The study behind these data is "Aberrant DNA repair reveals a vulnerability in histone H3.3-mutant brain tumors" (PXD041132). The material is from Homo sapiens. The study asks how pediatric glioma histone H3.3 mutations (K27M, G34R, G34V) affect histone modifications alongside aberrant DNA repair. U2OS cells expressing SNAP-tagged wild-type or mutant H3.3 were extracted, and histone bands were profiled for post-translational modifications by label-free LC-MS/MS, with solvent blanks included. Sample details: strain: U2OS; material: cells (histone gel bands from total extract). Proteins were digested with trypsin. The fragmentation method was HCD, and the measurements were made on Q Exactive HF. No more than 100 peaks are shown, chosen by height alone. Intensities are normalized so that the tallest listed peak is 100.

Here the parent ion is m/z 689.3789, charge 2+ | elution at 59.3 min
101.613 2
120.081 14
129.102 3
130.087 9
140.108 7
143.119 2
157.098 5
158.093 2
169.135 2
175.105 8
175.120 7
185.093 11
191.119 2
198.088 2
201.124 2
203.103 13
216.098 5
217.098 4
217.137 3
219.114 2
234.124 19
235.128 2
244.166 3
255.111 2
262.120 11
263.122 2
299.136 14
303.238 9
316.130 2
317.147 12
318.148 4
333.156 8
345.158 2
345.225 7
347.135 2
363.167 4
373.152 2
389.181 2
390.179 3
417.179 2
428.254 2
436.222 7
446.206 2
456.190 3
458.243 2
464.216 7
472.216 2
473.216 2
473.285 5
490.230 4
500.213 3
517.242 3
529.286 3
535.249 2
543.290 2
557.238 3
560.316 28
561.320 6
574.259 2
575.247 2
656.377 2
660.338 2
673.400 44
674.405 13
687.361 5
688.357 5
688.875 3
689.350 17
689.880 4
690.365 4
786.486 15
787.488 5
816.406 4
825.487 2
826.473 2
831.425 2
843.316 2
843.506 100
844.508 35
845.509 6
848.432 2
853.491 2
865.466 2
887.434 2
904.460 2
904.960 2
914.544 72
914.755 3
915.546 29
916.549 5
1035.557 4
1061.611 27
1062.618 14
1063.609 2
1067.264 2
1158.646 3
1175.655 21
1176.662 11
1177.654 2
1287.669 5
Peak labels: y1 +R = 175.120; y3 +GL = 345.225; y4 +Q = 473.285; y5 +S = 560.316; y6 +L = 673.400; y7 +I = 786.486; y8 +G = 843.506; y9 +A = 914.544; y10 +F = 1061.611; y11 +N = 1175.655; b2 +TT = 203.103; b3 +N = 317.147; b4 +F = 464.216; b5 +A = 535.249; y1-NH3 = 158.093; y5-NH3 = 543.290; y6-NH3 = 656.377; y8-NH3 = 826.473; b2-H2O = 185.093; b3-H2O = 299.136; b4-H2O = 446.206; b5-H2O = 517.242; b6-H2O = 574.259; b6-NH3 = 575.247; a4 = 436.222; int FA-CO = 191.119; int TN-H2O = 198.088; int LS = 201.124; int TN = 216.098; int FA = 219.114; int NF-CO = 234.124; int NF = 262.120; int NFA = 333.156; int TNF-H2O = 345.158; int TNF = 363.167; int NFAG = 390.179; Imm-F = 120.081; int NF-CO isotope = 235.128; int NF isotope = 263.122; b3 isotope = 318.148; y5 isotope = 561.320; y6 isotope = 674.405; y7 isotope = 787.488; y8 isotope = 844.508; y8 2nd isotope = 845.509; y9 isotope = 915.546; y9 2nd isotope = 916.549; y10 isotope = 1062.618; y11 isotope = 1176.662
First choice: TTNFAGILSQGLR (near certain, 99%)
Theoretical neutral mass: 1376.7412 Da; Cleavages seen: 10 of 12; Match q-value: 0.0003; Organism: Homo sapiens